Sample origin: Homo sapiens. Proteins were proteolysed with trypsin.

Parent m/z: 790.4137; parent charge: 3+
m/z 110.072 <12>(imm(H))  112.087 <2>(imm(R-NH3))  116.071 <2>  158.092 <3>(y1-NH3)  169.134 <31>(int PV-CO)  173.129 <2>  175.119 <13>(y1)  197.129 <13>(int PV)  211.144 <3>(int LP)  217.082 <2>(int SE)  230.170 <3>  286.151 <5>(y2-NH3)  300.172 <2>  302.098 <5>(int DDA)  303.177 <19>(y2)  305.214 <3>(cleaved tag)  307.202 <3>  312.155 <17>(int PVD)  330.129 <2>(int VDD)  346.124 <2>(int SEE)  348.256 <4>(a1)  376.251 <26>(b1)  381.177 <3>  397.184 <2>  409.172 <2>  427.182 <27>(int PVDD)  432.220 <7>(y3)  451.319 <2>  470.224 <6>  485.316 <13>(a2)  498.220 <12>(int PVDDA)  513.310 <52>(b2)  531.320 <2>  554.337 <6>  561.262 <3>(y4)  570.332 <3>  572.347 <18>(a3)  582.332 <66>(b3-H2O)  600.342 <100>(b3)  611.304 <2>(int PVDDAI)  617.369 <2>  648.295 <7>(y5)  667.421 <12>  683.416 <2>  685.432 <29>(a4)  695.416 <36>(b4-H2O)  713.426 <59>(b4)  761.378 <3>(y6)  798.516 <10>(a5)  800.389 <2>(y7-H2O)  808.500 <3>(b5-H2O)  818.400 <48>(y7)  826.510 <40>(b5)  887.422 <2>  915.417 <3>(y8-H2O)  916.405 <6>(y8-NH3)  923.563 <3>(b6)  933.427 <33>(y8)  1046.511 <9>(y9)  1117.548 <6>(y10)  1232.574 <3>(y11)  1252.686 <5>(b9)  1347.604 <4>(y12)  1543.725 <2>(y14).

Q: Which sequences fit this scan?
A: [+304.2071]-AHSLLPVDDAIN[+0.9840]GLSEEQR
Match probability: 99%

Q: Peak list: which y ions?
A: y1, y2, y3, y4, y5, y6, y7, y8, y9, y10, y11, y12 and y14.

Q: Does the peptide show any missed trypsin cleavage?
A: Zero.

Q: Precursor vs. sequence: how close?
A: Error -0.1 ppm vs. calculated m/z 790.4138.